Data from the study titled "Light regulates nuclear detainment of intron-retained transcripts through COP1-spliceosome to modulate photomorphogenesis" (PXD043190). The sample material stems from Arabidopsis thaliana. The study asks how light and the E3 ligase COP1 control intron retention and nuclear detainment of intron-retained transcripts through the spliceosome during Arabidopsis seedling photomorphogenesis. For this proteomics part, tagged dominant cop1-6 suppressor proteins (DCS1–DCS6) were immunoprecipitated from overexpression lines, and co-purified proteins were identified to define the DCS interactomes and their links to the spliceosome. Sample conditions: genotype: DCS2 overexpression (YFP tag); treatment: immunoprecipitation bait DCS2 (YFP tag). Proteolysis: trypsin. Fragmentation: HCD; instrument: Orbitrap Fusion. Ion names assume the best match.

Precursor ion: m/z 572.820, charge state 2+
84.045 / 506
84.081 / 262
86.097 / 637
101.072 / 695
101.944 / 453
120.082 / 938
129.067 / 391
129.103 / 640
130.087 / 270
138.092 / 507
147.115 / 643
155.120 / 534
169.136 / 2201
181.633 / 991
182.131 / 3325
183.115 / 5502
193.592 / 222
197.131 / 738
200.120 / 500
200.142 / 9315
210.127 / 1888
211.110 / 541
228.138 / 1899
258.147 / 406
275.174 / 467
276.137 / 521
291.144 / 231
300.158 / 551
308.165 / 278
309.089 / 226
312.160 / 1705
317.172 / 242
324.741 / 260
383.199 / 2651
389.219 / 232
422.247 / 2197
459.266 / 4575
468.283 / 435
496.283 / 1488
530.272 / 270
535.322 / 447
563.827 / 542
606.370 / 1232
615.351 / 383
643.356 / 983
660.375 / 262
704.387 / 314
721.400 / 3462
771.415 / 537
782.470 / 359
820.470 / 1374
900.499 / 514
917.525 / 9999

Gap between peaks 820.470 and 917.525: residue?
The spacing of 97.055 matches proline (P), whose residue mass is 97.053.

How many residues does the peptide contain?
Number of residues: 10.

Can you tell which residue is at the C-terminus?
Lysine, symbol K.

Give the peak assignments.
imm(Q-NH3): 84.045
imm(K-NH3): 84.081
imm(L/I): 86.097
a1: 101.072
imm(F): 120.082
y1-H2O: 129.103
y1-NH3: 130.087
y1: 147.115
internal-VP-CO: 169.136
internal-VP: 197.131
a2: 200.142
b2-H2O: 210.127
b2-NH3: 211.110
b2: 228.138
y2-NH3: 258.147
y2: 275.174
internal-FQ: 276.137
internal-DAI: 300.158
b3-NH3: 308.165
internal-PVD: 312.160
internal-PVDA: 383.199
y3: 422.247
y8^2: 459.266
internal-PVDAI: 496.283
prec-H2O^2: 563.827
y5: 606.370
internal-PVDAIF: 643.356
y6: 721.400
y7: 820.470
y8-NH3: 900.499
y8: 917.525

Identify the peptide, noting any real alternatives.
* QVPVDAIFQK: 99%